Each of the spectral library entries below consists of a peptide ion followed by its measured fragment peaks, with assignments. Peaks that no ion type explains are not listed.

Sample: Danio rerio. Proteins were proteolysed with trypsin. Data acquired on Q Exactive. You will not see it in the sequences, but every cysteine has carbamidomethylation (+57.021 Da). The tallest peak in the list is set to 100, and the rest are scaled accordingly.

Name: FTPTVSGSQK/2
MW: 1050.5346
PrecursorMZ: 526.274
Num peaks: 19
74.061 37 imm. T
84.045 31 imm. Q-NH3
84.081 58 imm. K-NH3
101.071 27 imm. Q
120.081 100 imm. F
129.102 89 y1-H2O
130.086 25 y1-NH3
147.113 42 y1
221.128 51 a2
249.122 14 b2
258.145 8 y2-NH3
275.170 4 y2
362.204 4 y3
402.215 8 y8^2+
419.224 9 y4
506.258 28 y5
605.323 30 y6
706.370 32 y7
803.426 36 y8
Estimated confidence: confident

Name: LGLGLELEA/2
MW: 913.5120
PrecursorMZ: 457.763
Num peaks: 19
84.045 13 imm. E-H2O
86.097 100 imm. L/I
90.055 27 y1
102.055 33 imm. E
143.117 16 a2
171.112 8 b2
201.086 27 y2-H2O
219.096 3 y2
228.134 4 int GLG
284.195 2 b3
300.154 5 int GLE
313.222 4 a4
341.217 5 b4
413.237 2 int LGLE
426.306 3 a5
454.303 2 b5
555.346 3 a6
565.331 3 b6-H2O
583.343 3 b6
Estimated confidence: confident

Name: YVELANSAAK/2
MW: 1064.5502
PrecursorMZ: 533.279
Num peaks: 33
84.045 8 imm. E-H2O
84.081 19 imm. K-NH3
86.097 37 imm. L/I
87.056 5 imm. N
102.055 8 imm. E
115.086 11 int AA-CO
129.102 19 y1-H2O
130.086 6 y1-NH3
136.075 100 imm. Y
141.065 9 int SA-H2O
143.081 7 int AA
147.112 10 y1
157.133 2 int LA-CO
159.076 2 int SA
185.128 2 int LA
186.087 2 int AN
201.123 8 y2-NH3
215.138 13 int EL-CO
218.149 3 y2
229.117 4 int VE
235.143 69 a2
243.133 2 int EL
255.107 2 int ANS-H2O
263.138 18 b2
273.119 2 int ANS
289.185 3 y3
376.218 5 y4
392.182 2 b3
490.259 5 y5
561.298 10 y6
674.381 8 y7
785.412 4 y8-H2O
803.423 15 y8
Estimated confidence: probable

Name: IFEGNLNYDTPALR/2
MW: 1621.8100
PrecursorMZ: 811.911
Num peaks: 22
120.081 100 imm. F
136.076 51 imm. Y
175.119 42 y1
233.165 78 a2
261.159 41 b2
283.104 12 int EGN-H2O
288.203 12 y2
301.114 16 int EGN
334.139 6 int FEG
448.182 6 int FEGN
456.292 41 y4
544.242 14 b5-NH3
557.340 69 y5
672.364 30 y6
674.358 8 b6
835.429 36 y7
932.438 10 y8-NH3
949.474 72 y8
1062.548 22 y9
1233.624 36 y11
1345.638 12 y12-NH3
1362.662 36 y12
Estimated confidence: confident